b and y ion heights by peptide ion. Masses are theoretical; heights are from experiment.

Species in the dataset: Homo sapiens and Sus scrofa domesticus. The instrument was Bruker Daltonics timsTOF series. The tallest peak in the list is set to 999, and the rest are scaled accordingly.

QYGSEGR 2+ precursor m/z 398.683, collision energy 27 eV
-----
  mz[232.140]=267 y2
  mz[361.183]=166 y3
  mz[448.215]=175 y4
  mz[505.237]=999 y5
  mz[668.300]=115 y6
-----

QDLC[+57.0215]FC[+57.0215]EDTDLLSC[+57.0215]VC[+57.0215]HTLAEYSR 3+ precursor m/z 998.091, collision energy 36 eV
-----
  mz[357.177]=822 b3
  mz[517.208]=770 b4
  mz[554.257]=323 y4
  mz[625.294]=333 y5
  mz[664.276]=666 b5
  mz[741.827]=999 y12++
  mz[839.426]=385 y7
  mz[1020.462]=864 y17++
  mz[1164.998]=884 y19++
  mz[1238.532]=666 y20++
  mz[1318.548]=645 y21++
  mz[1375.090]=603 y22++
  mz[1395.614]=448 y11
  mz[1482.646]=229 y12
-----

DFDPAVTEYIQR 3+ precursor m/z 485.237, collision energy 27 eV
-----
  mz[263.103]=539 b2
  mz[303.178]=601 y2
  mz[378.130]=690 b3
  mz[416.262]=345 y3
  mz[475.182]=424 b4
  mz[538.790]=557 y9++
  mz[546.219]=354 b5
  mz[579.325]=999 y4
  mz[645.288]=398 b6
  mz[708.367]=336 y5
  mz[746.336]=477 b7
  mz[809.415]=981 y6
  mz[908.484]=469 y7
-----

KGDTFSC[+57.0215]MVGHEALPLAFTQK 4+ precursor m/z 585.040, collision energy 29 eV
-----
  mz[275.171]=72 y2
  mz[301.151]=464 b3
  mz[376.219]=488 y3
  mz[402.198]=376 b4
  mz[402.734]=576 y7++
  mz[523.287]=999 y4
  mz[542.234]=527 b10++
  mz[549.267]=759 b5
  mz[594.325]=823 y5
  mz[610.763]=543 b11++
  mz[636.299]=471 b6
  mz[675.284]=559 b12++
  mz[705.891]=871 y13++
  mz[707.409]=431 y6
  mz[710.803]=607 b13++
  mz[767.345]=607 b14++
  mz[804.461]=384 y7
  mz[927.370]=400 b8
  mz[1083.460]=328 b10
-----

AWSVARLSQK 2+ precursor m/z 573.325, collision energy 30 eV
-----
  mz[258.124]=999 b2
  mz[362.203]=455 y3
  mz[631.389]=177 y5
  mz[671.362]=348 b6
  mz[702.426]=449 y6
  mz[784.446]=367 b7
  mz[801.494]=190 y7
  mz[871.478]=133 b8
  mz[888.526]=285 y8
  mz[999.537]=443 b9
-----

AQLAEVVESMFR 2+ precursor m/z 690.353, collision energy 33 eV
-----
  mz[200.103]=814 b2
  mz[313.187]=814 b3
  mz[453.228]=353 y3
  mz[513.267]=344 b5
  mz[540.260]=537 y4
  mz[612.335]=462 b6
  mz[669.302]=285 y5
  mz[711.404]=327 b7
  mz[768.371]=336 y6
  mz[840.446]=378 b8
  mz[867.439]=411 y7
  mz[996.482]=579 y8
  mz[1067.519]=999 y9
  mz[1180.603]=462 y10
-----

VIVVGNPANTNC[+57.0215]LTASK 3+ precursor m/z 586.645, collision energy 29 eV
-----
  mz[305.182]=504 y3
  mz[312.228]=460 b3
  mz[406.230]=539 y4
  mz[411.297]=669 b4
  mz[468.318]=678 b5
  mz[519.314]=382 y5
  mz[582.361]=999 b6
  mz[588.788]=808 y11++
  mz[645.809]=434 y12++
  mz[674.320]=556 y13++
  mz[679.344]=365 y6
  mz[793.387]=330 y7
  mz[894.435]=678 y8
  mz[965.541]=382 b10
  mz[1008.478]=652 y9
  mz[1079.515]=408 y10
  mz[1176.568]=182 y11
  mz[1347.632]=96 y13
-----

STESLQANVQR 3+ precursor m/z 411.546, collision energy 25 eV
-----
  mz[303.178]=690 y2
  mz[318.130]=560 b3
  mz[402.246]=715 y3
  mz[405.162]=520 b4
  mz[516.289]=894 y4
  mz[518.246]=382 b5
  mz[587.326]=999 y5
  mz[715.385]=430 y6
-----

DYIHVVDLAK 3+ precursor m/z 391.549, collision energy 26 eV
-----
  mz[218.150]=579 y2
  mz[279.098]=777 b2
  mz[331.234]=801 y3
  mz[391.232]=765 y7++
  mz[446.261]=777 y4
  mz[529.241]=999 b4
  mz[545.329]=987 y5
  mz[628.309]=567 b5
  mz[644.398]=654 y6
  mz[727.377]=617 b6
  mz[781.457]=826 y7
-----

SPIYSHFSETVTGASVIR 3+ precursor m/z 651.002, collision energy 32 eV
-----
  mz[352.208]=829 y7++
  mz[461.239]=100 b4
  mz[474.303]=619 y4
  mz[524.740]=639 b9++
  mz[545.341]=509 y5
  mz[575.264]=839 b10++
  mz[602.362]=979 y6
  mz[675.322]=699 b12++
  mz[685.330]=460 b6
  mz[703.410]=450 y7
  mz[802.478]=330 y8
  mz[827.415]=549 y15++
  mz[883.957]=999 y16++
  mz[1048.473]=90 b9
  mz[1119.600]=340 y11
  mz[1149.521]=310 b10
  mz[1266.669]=579 y12
-----